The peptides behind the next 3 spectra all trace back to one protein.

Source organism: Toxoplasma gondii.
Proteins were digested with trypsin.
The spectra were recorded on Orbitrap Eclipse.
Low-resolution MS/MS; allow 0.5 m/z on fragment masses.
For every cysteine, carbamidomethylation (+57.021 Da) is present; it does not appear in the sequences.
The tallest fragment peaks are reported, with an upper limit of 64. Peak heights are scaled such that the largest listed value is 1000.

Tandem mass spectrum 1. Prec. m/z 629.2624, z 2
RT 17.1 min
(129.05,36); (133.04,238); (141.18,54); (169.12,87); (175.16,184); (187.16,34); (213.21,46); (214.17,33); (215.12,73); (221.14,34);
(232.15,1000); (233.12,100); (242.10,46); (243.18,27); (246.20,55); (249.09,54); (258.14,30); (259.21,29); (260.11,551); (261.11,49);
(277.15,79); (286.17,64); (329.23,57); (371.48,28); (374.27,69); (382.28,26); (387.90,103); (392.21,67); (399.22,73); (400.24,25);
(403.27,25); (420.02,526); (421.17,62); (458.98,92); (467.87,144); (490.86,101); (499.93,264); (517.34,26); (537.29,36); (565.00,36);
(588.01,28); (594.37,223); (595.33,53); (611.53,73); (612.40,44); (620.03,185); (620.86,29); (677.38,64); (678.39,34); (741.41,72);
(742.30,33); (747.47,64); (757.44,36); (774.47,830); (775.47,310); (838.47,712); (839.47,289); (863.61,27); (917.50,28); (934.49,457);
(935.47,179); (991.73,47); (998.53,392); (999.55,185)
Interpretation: CVCPM(+15.99)GYQAR [near certain, 99%]
What each peak is: 133.04 -> a(1), 175.16 -> y(1), 232.15 -> a(2), 242.10 -> b(2)-H2O, 246.20 -> y(2), 260.11 -> b(2), 374.27 -> y(3), 392.21 -> a(3), 420.02 -> y(7)²⁺ or b(3), 499.93 -> y(8)²⁺, 517.34 -> b(4), 537.29 -> y(4), 594.37 -> y(5), 595.33 -> y(5) 13C, 741.41 -> y(6), 742.30 -> y(6) 13C, 838.47 -> y(7), 839.47 -> y(7) 13C, 998.53 -> y(8), 999.55 -> y(8) 13C

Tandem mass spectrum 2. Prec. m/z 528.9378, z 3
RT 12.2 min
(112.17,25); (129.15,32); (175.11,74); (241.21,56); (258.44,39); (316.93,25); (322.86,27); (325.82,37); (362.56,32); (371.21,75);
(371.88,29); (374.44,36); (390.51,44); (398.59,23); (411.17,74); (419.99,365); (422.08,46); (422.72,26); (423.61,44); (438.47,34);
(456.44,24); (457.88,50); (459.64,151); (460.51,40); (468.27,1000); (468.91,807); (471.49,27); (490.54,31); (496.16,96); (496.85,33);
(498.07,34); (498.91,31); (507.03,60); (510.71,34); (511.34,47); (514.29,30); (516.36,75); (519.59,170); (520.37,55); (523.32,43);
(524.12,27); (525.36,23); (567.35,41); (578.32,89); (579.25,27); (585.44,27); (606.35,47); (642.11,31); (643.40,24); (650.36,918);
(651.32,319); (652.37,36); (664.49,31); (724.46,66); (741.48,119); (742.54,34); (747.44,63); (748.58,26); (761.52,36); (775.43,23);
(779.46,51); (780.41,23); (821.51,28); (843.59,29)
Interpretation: TRYNDPPPQGAGRR [near certain, 99%]
What each peak is: 175.11 -> y(1), 241.21 -> b(2)-NH3, 419.99 -> y(8)²⁺, 422.72 -> b(7)²⁺, 459.64 -> y(9)-H2O²⁺ or y(9)-NH3²⁺, 468.27 -> y(9)²⁺, 516.36 -> y(5), 650.36 -> b(5), 651.32 -> b(5) 13C, 664.49 -> y(12)²⁺, 741.48 -> y(7), 747.44 -> b(6), 748.58 -> b(6) 13C

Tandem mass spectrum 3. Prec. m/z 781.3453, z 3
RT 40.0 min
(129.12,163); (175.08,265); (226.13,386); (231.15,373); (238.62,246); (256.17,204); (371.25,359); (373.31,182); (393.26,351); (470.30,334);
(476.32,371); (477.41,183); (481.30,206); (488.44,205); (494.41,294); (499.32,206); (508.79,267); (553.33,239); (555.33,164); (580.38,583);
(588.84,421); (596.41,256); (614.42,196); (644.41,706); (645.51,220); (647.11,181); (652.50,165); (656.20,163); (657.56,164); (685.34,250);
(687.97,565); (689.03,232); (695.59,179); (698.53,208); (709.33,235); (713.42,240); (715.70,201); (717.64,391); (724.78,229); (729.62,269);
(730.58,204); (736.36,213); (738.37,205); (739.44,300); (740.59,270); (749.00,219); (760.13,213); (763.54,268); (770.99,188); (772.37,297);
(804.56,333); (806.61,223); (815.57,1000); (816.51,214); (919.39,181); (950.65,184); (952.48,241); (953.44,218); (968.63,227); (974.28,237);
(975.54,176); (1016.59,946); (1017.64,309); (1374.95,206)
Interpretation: TEVSAPQPGTPTCPDCPAPM(+15.99)GR [near certain, 99%]
What each peak is: 175.08 -> y(1), 231.15 -> b(2), 470.30 -> b(5)-H2O, 476.32 -> y(4), 488.44 -> b(5), 508.79 -> y(9)²⁺, 588.84 -> y(10)²⁺, 644.41 -> y(6), 645.51 -> y(6) 13C, 687.97 -> y(12)²⁺, 713.42 -> b(7), 738.37 -> y(13)²⁺, 804.56 -> y(7), 806.61 -> y(15)-H2O²⁺, 815.57 -> y(15)²⁺, 919.39 -> y(8), 950.65 -> b(10)-H2O, 968.63 -> b(10), 1016.59 -> y(9), 1017.64 -> y(9) 13C

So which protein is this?
Microneme protein MIC2 (MIC2, S8F9G8).

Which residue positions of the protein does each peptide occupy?
TEVSAPQPGTPTCPDCPAPMGR (296-317), TRYNDPPPQGAGRR (365-378), CVCPMGYQAR (610-619).

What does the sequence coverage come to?
Covered: 46 of 769 residues = 6%.